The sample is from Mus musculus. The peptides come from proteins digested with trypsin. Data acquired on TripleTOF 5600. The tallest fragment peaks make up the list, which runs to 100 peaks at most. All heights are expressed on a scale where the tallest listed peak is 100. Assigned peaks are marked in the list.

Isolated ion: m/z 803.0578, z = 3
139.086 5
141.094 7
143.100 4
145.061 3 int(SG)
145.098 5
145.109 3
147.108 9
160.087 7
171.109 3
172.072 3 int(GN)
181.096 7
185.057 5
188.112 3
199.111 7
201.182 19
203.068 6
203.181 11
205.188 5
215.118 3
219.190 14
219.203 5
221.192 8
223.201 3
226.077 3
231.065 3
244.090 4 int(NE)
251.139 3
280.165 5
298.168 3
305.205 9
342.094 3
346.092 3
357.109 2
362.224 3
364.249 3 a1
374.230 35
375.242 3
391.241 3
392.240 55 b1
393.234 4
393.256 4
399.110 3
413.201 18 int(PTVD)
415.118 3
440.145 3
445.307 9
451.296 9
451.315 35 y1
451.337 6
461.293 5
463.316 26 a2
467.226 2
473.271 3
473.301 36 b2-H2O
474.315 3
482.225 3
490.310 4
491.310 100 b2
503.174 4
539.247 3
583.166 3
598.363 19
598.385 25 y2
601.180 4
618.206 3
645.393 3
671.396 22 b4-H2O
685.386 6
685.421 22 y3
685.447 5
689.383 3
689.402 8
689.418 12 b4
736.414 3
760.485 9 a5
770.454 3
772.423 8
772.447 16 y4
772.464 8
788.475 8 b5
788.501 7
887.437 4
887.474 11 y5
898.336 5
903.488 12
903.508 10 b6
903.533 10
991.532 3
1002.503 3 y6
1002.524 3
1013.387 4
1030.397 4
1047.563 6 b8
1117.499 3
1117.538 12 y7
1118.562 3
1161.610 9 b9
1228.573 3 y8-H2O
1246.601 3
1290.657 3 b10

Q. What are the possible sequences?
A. [iTRAQ8plex]-SVPTVDSGNEDDDSSFK[iTRAQ8plex]
Posterior probability: 99%

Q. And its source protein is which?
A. Eukaryotic translation initiation factor 5B (Eif5b, Q05D44), residues 209 to 225.

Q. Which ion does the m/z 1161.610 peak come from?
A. At m/z 1161.610 the ion is b9, which denotes the first 9 residues (SVPTVDSGN), charge 1+.

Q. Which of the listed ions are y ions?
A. y1, y2, y3, y4, y5, y6 and y7.